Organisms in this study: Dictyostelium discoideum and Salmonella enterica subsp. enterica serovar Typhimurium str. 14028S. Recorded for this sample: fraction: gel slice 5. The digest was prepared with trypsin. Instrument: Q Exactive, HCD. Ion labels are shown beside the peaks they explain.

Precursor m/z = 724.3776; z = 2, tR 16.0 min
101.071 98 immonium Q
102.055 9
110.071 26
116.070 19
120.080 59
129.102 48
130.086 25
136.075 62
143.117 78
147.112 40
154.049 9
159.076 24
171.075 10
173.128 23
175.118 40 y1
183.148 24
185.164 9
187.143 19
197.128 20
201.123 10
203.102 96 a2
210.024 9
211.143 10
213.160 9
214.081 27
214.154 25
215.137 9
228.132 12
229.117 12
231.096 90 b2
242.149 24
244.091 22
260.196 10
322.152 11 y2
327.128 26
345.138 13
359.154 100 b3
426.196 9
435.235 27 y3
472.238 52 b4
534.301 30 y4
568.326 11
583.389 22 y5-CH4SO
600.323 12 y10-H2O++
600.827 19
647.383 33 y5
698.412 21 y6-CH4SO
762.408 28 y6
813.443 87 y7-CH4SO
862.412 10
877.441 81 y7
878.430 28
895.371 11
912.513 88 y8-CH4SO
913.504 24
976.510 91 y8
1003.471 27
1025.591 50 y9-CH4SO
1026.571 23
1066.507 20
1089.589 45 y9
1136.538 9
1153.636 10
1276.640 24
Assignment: SE[+14.0157]QLVDDIVIM[+15.9949]R, good
Modifications: methylation on E2 and oxidation on M11; Chemical formula: C61H106N16O22S; Calculated mass: 1446.7388 Da; Precursor error: +1.3 ppm; Matched intensity: 54%; Bonds covered: 10 of 11; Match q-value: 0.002; Measured neutral mass: 1446.741 Da; Stretches of unproven order: S1-E2